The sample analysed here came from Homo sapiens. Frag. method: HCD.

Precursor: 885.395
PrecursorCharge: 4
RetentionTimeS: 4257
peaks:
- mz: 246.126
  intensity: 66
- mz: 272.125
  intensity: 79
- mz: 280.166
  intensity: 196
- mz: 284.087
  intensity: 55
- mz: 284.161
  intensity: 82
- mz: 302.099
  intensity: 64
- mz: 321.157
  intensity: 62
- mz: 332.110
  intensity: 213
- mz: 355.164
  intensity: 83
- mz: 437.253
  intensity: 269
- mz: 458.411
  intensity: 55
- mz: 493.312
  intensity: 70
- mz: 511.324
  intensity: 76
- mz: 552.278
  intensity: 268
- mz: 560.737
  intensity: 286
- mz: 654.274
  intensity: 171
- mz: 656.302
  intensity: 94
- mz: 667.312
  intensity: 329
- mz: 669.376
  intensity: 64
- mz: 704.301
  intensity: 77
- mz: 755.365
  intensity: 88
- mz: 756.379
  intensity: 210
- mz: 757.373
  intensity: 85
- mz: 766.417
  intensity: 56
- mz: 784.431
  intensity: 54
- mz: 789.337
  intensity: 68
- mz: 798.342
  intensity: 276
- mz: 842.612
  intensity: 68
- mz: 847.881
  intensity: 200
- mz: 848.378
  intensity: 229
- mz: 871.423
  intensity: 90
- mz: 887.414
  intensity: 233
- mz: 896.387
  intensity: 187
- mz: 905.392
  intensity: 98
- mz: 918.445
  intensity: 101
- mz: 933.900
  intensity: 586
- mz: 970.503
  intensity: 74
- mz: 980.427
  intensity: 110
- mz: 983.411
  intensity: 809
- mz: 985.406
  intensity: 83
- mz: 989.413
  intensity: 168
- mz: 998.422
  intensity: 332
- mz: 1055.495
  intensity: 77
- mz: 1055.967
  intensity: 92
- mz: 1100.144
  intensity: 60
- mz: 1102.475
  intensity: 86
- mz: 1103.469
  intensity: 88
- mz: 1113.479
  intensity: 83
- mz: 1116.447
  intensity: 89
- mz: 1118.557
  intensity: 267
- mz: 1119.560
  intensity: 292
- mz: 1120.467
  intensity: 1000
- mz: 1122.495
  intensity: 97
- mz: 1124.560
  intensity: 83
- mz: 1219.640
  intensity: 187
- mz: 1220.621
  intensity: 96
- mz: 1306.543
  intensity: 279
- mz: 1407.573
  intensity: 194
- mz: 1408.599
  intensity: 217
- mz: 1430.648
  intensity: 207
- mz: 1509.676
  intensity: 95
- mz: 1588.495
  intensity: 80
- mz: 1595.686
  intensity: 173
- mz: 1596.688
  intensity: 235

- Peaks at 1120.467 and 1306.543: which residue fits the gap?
  Delta = 186.076; match: tryptophan (W) (residue mass 186.079).

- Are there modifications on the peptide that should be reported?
  No reportable modification.

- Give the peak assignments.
  437.253: y3
552.278: y4
667.312: y5
896.387: y7
983.411: y8
1120.467: y9
560.737: y9^2
1306.543: y10
704.301: y11^2
1595.686: y13
798.342: y13^2
847.881: y14^2
905.392: y15^2
933.900: y16^2
998.422: y17^2
511.324: b5
784.431: b7
970.503: b9
1430.648: b13
321.157: y2-NH3
789.337: y13-H2O^2
989.413: y17-H2O^2
1103.469: y19-H2O^2
493.312: b5-H2O
766.417: b7-H2O
272.125: internal-GDV
284.087: internal-EGD-H2O
284.161: internal-PVS
302.099: internal-EGD
332.110: internal-TDD
656.302: internal-PVSWAD
848.378: y14^2 iso1
1596.688: y13 iso1

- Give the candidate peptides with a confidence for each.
  1) VSKPVSWADETDDLEGDVSTTWHSNDDDVYR (99%)